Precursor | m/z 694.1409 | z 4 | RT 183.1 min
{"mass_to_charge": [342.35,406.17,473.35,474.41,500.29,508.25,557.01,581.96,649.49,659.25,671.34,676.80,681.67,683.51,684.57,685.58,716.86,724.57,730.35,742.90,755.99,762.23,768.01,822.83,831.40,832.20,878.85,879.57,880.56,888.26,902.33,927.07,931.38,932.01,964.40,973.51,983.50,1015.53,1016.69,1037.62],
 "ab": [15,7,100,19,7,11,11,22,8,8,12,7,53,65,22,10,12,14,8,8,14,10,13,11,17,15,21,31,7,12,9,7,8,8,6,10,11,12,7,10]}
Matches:
1) (tmt)-VDTIDELFQAAQTLSTQPLPK(tmt) | 0.90
Mass error: +1.1 ppm; Explained intensity: 60%; Bonds covered: 11 of 20; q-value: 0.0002; From protein: Acetyl-CoA synthetase (PAPYR_6378, A0ABQ8UIG0); Position in protein: 280-300; Taxon: Paratrimastix pyriformis; Precursor neutral mass: 2772.534 Da
Marked peaks: y2 at 473.35 | y4 at 683.51 | b10++ at 681.67 | y4 isotope at 684.57 | y2 isotope at 474.41 | b13++ at 831.40 | y4++ at 342.35 | b7 at 1015.53 | b14++ at 888.26 | y10++ at 671.34 | b11++ at 716.86 | y8++ at 557.01 | b6 at 902.33 | y12++ at 742.90 | b15++ at 931.38 | y7++ at 500.29 | y5++ at 406.17 | b7 isotope at 1016.69

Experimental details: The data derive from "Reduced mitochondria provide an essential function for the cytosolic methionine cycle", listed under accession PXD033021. Sample origin: Paratrimastix pyriformis. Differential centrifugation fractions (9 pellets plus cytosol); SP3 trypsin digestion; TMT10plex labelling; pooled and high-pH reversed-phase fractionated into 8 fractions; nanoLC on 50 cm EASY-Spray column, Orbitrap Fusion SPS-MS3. Sample details: material: cells; tmt channels: differential centrifugation subcellular fractions (LOPIT). The peptides result from digestion with trypsin. These are CID spectra acquired on Orbitrap Fusion. Fragment m/z values are accurate only to about 0.5.